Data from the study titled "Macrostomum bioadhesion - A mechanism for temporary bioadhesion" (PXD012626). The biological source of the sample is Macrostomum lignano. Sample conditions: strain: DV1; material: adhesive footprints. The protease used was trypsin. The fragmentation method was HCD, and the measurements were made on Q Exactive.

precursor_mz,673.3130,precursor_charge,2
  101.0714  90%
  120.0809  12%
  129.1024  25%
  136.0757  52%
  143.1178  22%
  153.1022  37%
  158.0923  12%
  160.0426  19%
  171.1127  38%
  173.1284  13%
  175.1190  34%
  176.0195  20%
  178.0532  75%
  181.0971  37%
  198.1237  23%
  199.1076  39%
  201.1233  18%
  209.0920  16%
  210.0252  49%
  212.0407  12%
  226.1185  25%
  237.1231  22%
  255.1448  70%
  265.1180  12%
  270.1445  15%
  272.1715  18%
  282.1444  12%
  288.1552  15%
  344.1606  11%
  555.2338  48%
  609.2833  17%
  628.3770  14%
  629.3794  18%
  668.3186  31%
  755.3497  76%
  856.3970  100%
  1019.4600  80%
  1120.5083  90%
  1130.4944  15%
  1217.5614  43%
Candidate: [+57.0215]-APTYTSLGC[+57.0215]YR (75%)
Ions assigned: 175.1190 -> y1; 555.2338 -> y4; 668.3186 -> y5; 755.3497 -> y6; 856.3970 -> y7; 1019.4600 -> y8; 1120.5083 -> y9; 1217.5614 -> y10; 609.2833 -> y10^2; 226.1185 -> b2; 158.0923 -> y1-NH3; 101.0714 -> a1; 198.1237 -> a2; 143.1178 -> internal LG-CO; 171.1127 -> internal LG; 173.1284 -> internal SL-CO; 181.0971 -> internal PT-H2O; 199.1076 -> internal PT; 201.1233 -> internal SL; 237.1231 -> internal TY-CO; 265.1180 -> internal TY; 136.0757 -> immonium Y